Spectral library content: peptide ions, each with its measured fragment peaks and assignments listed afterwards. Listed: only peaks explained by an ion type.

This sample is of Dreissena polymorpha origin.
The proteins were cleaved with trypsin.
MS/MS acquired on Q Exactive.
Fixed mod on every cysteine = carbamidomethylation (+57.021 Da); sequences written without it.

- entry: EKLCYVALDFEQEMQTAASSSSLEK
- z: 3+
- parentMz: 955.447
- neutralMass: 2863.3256
# m/z (Th), Abundance, annotation
201.12, 5.1, int. SL
212.10, 13.5, int. QT-H2O
229.12, 4.9, int. LD
230.11, 16.3, int. QT
235.11, 14.7, int. DF-CO
240.10, 23.3, int. EQ-H2O
240.13, 17.5, b_2-H2O
246.13, 3.5, int. LC-CO
249.12, 3.5, int. FE-CO
258.11, 31.8, int. EQ
258.14, 20.1, b_2
260.11, 9.8, int. MQ
263.10, 9.8, int. DF
274.12, 6.5, int. LC
276.16, 11.3, y_2
277.12, 14.2, int. FE
296.11, 4.4, int. CY-CO
300.16, 13.1, int. ALD
324.10, 4.5, int. CY
353.22, 4.3, b_3-H2O
371.23, 12.3, b_3
376.18, 4.2, int. LDF
389.15, 4.1, int. QEM
389.24, 10.5, y_3
392.15, 4.2, int. DFE
405.17, 4.4, int. FEQ
423.17, 12.1, int. CYV
437.18, 12.2, int. LCY
476.27, 23.5, y_4
494.21, 5.5, int. CYVA
531.26, 8.7, b_4
534.22, 3.4, int. FEQE
536.25, 4.8, int. LCYV
545.77, 3.6, y_11-H2O²⁺
563.31, 21.8, y_5
650.34, 32.5, y_6
676.31, 9.7, b_5-H2O
694.33, 10.2, b_5
719.37, 3.8, y_7-H2O
737.37, 59.8, y_7
775.38, 20.5, b_6-H2O
793.39, 20.7, b_6
808.41, 81.5, y_8
846.42, 11.3, b_7-H2O
861.42, 4.4, y_9-H2O
864.42, 13.1, b_7
879.44, 84.9, y_9
959.50, 13.3, b_8-H2O
960.49, 4.5, b_8-NH3
962.46, 12.1, y_10-H2O
977.51, 20.1, b_8
980.49, 100.0, y_10
1074.52, 14.1, b_9-H2O
1090.53, 14.7, y_11-H2O
1091.52, 35.3, y_11-NH3
1092.54, 46.9, b_9
1108.54, 43.6, y_11
1221.59, 12.2, b_10-H2O
1239.59, 43.0, b_10
1350.63, 14.7, b_11-H2O
1368.64, 34.7, b_11
1479.68, 11.8, b_12-NH3
1496.69, 8.9, b_12
1625.74, 10.0, b_13
ID confidence: almost certain